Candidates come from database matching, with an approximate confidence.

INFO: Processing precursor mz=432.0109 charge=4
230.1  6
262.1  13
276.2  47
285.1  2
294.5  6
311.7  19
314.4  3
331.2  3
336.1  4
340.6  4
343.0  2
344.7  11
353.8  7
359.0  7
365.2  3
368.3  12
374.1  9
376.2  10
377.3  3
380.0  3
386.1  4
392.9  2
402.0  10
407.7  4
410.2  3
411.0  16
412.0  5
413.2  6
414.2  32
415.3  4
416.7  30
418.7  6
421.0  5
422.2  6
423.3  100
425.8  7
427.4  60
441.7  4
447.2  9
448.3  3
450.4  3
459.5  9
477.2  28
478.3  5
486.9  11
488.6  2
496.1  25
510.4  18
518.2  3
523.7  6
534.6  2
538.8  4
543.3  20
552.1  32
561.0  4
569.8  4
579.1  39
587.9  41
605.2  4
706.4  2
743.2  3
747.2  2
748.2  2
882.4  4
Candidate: [+229.1629]-LAHALFHTQTK[+229.1629]
Match probability: 0.99
Other contenders: nothing close
Modifications: a TMT 6/10/11-plex tag on the N-terminus and a TMT 6/10/11-plex tag on K11; Error: +0.3 ppm; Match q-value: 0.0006; Source protein: Rab3 GTPase-activating protein non-catalytic subunit (Rab3gap2, Q8BMG7); Species: Mus musculus; Neutral mass: 1724.014 Da; Order not fixed by the main ion series: L1-A2, T8-Q9
Ions assigned: 376.2 -> y1, 477.2 -> y2, 706.4 -> y4, 422.2 -> y5++, 496.1 -> y6++, 587.9 -> y8++, 414.2 -> b2, 276.2 -> b3++, 311.7 -> b4++, 368.3 -> b5++, 882.4 -> b6, 441.7 -> b6++, 510.4 -> b7++, 486.9 -> y6-H2O++, 543.3 -> y7-H2O++, 552.1 -> y7++ or b8-H2O++, 427.4 -> parent-H2O++++, 377.3 -> y1 M+1, 415.3 -> b2 M+1, 478.3 -> y2 M+1

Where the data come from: The study covers Homo sapiens and Mus musculus. Digestion protease: trypsin. Peptides were fragmented with CID. MS2 resolution: low (0.5 m/z tolerance).